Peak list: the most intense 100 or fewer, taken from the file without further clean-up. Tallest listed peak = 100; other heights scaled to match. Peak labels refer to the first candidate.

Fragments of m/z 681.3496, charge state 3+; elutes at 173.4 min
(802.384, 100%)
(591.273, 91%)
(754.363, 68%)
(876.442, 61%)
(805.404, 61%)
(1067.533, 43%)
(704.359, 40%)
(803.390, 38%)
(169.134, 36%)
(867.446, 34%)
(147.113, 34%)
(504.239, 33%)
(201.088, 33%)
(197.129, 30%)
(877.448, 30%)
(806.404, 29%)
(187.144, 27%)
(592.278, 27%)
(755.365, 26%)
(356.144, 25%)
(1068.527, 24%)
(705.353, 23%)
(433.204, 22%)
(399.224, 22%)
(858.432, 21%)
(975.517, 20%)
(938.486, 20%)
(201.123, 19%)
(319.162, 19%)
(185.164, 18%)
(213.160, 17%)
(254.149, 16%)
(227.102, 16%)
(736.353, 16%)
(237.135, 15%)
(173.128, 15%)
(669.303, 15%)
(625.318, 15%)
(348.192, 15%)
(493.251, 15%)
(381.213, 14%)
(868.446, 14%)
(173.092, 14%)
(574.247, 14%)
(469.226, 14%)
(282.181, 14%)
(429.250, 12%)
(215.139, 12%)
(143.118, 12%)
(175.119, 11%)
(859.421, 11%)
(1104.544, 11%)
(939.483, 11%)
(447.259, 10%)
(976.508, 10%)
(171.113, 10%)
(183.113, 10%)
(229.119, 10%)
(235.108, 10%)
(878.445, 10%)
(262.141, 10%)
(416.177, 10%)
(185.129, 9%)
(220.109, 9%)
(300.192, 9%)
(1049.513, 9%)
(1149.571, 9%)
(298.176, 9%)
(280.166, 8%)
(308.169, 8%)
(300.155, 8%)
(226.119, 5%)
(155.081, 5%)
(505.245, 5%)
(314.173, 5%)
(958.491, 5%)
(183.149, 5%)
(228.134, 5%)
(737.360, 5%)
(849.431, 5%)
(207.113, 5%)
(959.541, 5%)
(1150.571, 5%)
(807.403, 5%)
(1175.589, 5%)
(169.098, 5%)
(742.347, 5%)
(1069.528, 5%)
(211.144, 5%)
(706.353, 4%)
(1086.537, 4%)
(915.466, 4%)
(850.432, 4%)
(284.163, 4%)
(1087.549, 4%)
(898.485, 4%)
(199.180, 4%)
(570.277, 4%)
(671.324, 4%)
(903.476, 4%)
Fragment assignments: 591.273 -> y6, 754.363 -> b7, 876.442 -> y9, 805.404 -> y8, 1067.533 -> b10, 704.359 -> y7, 169.134 -> a2, 867.446 -> b8, 147.113 -> y1, 504.239 -> y5, 201.088 -> int AQ[+0.9840], 197.129 -> b2, 877.448 -> y9+i, 806.404 -> y8+i, 187.144 -> int TI-28, 592.278 -> y6+i, 755.365 -> b7+i, 356.144 -> int PEE, 1068.527 -> b10+i, 433.204 -> y4, 399.224 -> b4, 858.432 -> y9-18, 975.517 -> y10, 938.486 -> b9, 201.123 -> int VT, 319.162 -> y3, 227.102 -> int PE, 736.353 -> b7-18, 173.128 -> int VT-28, 625.318 -> b6, 381.213 -> b4-18, 868.446 -> b8+i, 173.092 -> int AT, 574.247 -> y6-17, 469.226 -> int PEEI, 215.139 -> int TI, 143.118 -> int VA-28, 859.421 -> y9-17, 1104.544 -> y11, 939.483 -> b9+i, 171.113 -> int VA, 183.113 -> int VT-18, 229.119 -> int Q[+0.9840]V, 878.445 -> y9+2i, 262.141 -> y2, 416.177 -> y4-17, 185.129 -> int IA, 1049.513 -> b10-18, 1149.571 -> b11-17, 298.176 -> b3, 280.166 -> b3-18, 300.155 -> int TTP, 155.081 -> int AT-18, 505.245 -> y5+i, 314.173 -> int EIA, 958.491 -> y10-17, 737.360 -> b7-18+i, 849.431 -> b8-18, 1150.571 -> b11-17+i, 807.403 -> y8+2i, 1175.589 -> y12, 1069.528 -> b10+2i, 1086.537 -> y11-18, 850.432 -> b8-18+i, 1087.549 -> y11-18+i
Proposed sequence: PVTTPEEIAQ[+0.9840]VATISANGDK
Probability correct: 0.99
Competing matches: none
Calculated monoisotopic mass: 2041.0215 Da; Mass error: +2.7 ppm; Protein's organism: Homo sapiens; Measured neutral mass: 2041.027 Da

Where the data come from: Sample source (organism): Homo sapiens. Sample conditions: material: cell line; strain: HEYA8. Proteins were subjected to digestion with trypsin. Fragmentation was carried out by HCD.